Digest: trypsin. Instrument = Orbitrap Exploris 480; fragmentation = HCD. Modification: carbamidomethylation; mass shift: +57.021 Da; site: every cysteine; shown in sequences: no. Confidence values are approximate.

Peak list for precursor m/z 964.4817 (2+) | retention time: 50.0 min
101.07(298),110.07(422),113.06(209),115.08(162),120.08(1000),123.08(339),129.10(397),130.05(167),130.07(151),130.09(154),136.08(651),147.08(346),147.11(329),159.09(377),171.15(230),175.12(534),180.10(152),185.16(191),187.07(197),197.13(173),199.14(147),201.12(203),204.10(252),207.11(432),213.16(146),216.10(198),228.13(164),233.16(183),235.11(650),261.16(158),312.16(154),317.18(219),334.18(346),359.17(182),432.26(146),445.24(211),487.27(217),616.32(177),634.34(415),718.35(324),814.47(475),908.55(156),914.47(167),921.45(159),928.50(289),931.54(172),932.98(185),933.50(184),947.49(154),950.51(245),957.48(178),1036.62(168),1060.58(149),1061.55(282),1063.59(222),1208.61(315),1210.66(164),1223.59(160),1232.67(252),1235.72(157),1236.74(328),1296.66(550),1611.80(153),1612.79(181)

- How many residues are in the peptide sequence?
  It has 17 residues.

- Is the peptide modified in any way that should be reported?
  No, there is none to report.

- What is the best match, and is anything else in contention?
  1) DFDAIRPVFFSTSQLGQ | near certain, 99%

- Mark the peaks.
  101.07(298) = Imm-Q,110.07(422) = ?,113.06(209) = ?,115.08(162) = ?,120.08(1000) = Imm-F,123.08(339) = ?,129.10(397) = ?,130.05(167) = y1-NH3,130.07(151) = ?,130.09(154) = ?,136.08(651) = ?,147.08(346) = y1,147.11(329) = ?,159.09(377) = ?,171.15(230) = ?,175.12(534) = ?,180.10(152) = ?,185.16(191) = ?,187.07(197) = y2-NH3,197.13(173) = ?,199.14(147) = ?,201.12(203) = ?,204.10(252) = y2,207.11(432) = ?,213.16(146) = ?,216.10(198) = ?,228.13(164) = ?,233.16(183) = ?,235.11(650) = a2,261.16(158) = ?,312.16(154) = ?,317.18(219) = y3,334.18(346) = ?,359.17(182) = ?,432.26(146) = ?,445.24(211) = y4,487.27(217) = ?,616.32(177) = ?,634.34(415) = ?,718.35(324) = b6,814.47(475) = ?,908.55(156) = ?,914.47(167) = b8,921.45(159) = ?,928.50(289) = ?,931.54(172) = ?,932.98(185) = ?,933.50(184) = ?,947.49(154) = ?,950.51(245) = ?,957.48(178) = ?,1036.62(168) = ?,1060.58(149) = ?,1061.55(282) = b9,1063.59(222) = ?,1208.61(315) = b10,1210.66(164) = ?,1223.59(160) = ?,1232.67(252) = ?,1235.72(157) = ?,1236.74(328) = ?,1296.66(550) = ?,1611.80(153) = b14,1612.79(181) = b14 iso1

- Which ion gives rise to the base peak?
  That peak, m/z 120.08, is Imm-F: the immonium ion of phenylalanine.

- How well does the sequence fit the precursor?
  Using the theoretical m/z of 964.4811, one obtains an error of +0.7 ppm.

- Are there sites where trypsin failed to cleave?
  Zero missed sites.

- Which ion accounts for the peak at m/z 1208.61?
  The peak at m/z 1208.61 is assigned to b10, which represents the first 10 residues (DFDAIRPVFF), charge 1+.